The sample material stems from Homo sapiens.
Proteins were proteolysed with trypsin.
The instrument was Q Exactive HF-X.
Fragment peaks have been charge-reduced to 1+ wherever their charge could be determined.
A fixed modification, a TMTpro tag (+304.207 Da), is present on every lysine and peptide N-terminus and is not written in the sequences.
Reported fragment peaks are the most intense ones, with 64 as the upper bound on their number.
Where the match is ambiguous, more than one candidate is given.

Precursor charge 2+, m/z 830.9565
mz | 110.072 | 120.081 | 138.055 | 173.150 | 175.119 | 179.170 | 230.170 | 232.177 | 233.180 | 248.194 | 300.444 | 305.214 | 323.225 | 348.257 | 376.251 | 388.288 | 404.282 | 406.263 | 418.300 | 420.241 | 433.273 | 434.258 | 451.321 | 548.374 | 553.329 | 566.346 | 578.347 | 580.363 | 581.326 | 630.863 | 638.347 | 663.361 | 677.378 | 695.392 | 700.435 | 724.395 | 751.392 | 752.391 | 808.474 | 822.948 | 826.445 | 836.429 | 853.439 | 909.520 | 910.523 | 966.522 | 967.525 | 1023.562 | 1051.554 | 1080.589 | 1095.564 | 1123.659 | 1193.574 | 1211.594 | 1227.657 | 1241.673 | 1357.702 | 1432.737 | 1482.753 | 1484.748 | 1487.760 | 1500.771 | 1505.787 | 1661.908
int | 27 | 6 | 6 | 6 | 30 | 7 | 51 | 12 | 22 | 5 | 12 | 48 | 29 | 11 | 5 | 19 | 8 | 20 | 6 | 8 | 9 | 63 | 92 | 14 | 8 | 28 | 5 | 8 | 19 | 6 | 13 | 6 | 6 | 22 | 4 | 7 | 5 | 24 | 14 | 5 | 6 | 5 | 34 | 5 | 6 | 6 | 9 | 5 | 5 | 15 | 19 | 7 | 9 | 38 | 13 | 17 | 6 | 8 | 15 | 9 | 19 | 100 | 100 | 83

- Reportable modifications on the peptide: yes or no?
  No, none to report.

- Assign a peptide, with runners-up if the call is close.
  {"EFGNTLEDK": "99%"}

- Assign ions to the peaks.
  451.32 (y1), 566.35 (y2), 695.39 (y3), 808.47 (y4), 909.52 (y5), 1023.56 (y6), 1080.59 (y7), 1227.66 (y8), 434.26 (b1), 581.33 (b2), 638.35 (b3), 752.39 (b4), 853.44 (b5), 966.52 (b6), 1095.56 (b7), 677.38 (y3-18), 1193.57 (b8-17), 406.26 (a1), 553.33 (a2), 724.40 (a4), 120.08 (immonium F), 305.21 (intact tag)